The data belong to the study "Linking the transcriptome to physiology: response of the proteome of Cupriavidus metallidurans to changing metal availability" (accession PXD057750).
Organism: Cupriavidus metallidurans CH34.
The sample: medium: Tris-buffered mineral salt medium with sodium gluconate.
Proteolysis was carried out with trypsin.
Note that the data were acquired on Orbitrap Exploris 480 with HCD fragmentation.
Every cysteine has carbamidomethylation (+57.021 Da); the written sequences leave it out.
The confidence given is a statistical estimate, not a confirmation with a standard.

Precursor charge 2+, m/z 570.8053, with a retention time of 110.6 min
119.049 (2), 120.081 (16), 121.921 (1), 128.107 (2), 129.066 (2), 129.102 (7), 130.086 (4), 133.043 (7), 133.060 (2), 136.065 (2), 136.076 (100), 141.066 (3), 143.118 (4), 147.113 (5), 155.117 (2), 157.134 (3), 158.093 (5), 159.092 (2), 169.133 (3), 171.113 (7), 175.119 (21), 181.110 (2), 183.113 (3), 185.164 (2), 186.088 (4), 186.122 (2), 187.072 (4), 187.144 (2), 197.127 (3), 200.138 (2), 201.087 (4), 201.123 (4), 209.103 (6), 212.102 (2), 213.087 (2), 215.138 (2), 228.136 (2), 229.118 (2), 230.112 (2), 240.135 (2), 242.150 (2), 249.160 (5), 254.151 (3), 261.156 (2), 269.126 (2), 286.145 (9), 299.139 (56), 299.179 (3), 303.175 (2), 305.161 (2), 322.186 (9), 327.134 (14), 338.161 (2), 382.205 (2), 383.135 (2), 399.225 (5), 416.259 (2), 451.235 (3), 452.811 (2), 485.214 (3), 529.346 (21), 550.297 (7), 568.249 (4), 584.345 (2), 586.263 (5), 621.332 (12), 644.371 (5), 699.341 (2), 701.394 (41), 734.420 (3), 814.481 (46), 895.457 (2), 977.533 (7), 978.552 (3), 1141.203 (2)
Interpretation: YYIGDLIQR
How sure: 99%
Modified residues: none
Chemical formula: C53H81N13O15
Monoisotopic mass: 1139.5975 Da
Organism: Cupriavidus metallidurans
Neutral mass: 1139.596 Da
Order not fixed by the main ion series: none
Matched peaks:
mz,ion
136.076,Imm-Y
143.118,int. IG-CO
158.093,y1-NH3
171.113,int. IG
175.119,y1
201.123,int. DL-CO
229.118,int. DL
242.150,int. IQ
299.139,a2
303.175,y2
327.134,b2
399.225,y7-NH3^2
416.259,y3
529.346,y4
644.371,y5
701.394,y6
814.481,y7
977.533,y8